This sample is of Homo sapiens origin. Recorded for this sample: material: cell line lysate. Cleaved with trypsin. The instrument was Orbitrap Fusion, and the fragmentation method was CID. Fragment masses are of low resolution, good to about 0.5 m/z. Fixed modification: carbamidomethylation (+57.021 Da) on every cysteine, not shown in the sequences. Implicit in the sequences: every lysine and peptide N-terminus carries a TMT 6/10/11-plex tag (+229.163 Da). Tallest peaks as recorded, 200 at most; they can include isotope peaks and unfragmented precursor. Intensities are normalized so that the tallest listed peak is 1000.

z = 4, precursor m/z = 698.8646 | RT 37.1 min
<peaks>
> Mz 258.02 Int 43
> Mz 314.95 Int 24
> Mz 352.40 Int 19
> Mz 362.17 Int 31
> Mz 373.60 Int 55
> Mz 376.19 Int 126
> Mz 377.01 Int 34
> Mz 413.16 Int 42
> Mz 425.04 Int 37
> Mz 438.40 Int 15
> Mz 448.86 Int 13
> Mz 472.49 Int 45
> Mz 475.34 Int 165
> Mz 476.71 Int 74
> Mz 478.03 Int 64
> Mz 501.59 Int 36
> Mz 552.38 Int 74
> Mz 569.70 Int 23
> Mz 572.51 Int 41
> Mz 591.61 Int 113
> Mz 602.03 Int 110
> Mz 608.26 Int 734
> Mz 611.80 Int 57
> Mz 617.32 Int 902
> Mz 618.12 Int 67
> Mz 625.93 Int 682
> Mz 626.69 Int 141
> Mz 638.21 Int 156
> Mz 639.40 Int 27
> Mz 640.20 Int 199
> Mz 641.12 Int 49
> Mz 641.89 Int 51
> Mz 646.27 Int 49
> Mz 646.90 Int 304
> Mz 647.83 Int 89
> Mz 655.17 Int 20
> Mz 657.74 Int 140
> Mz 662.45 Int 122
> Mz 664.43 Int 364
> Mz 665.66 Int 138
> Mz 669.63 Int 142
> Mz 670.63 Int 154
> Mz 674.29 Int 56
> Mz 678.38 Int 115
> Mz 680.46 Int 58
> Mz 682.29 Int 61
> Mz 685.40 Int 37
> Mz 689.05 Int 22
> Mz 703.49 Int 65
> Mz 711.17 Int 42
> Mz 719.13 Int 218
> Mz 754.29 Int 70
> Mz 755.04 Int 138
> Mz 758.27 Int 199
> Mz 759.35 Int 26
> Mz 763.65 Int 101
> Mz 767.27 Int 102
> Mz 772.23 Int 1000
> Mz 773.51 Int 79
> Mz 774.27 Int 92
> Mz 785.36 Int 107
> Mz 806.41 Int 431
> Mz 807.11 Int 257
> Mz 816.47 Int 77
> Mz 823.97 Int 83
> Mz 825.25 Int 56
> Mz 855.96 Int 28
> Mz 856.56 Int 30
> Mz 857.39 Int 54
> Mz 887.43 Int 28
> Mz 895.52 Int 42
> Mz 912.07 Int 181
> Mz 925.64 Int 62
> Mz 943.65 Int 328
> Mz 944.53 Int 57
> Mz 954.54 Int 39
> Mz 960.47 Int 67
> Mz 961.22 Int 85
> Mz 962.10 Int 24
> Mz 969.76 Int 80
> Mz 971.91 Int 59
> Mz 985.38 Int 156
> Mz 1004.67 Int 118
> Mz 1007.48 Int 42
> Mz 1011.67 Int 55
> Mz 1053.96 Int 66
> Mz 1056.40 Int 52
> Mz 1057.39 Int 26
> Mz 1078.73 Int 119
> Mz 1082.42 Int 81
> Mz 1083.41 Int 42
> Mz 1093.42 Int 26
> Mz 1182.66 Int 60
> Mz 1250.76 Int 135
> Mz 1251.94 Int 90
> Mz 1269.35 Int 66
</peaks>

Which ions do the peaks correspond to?
772.23 [b11 2+] | 625.93 [y11 2+] | 806.41 [y14 2+] | 943.65 [y8] | 475.34 [y4] | 638.21 [y5] | 1250.76 [y11] | 376.19 [y3] | 1004.67 [b16 2+] | 591.61 [b8 2+] | 785.36 [y6] | 1251.94 [y11 isotope] | 944.53 [y8 isotope] | 954.54 [b6] | 377.01 [y3 isotope] | 856.56 [y7] | 855.96 [y15 2+] | 639.40 [y5 isotope]

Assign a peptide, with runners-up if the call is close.
TFYIAEQVSHHPPISAFYVSNR
Assignment confidence: 0.99
Other possibilities: none

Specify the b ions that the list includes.
b6, b8, b11 and b16.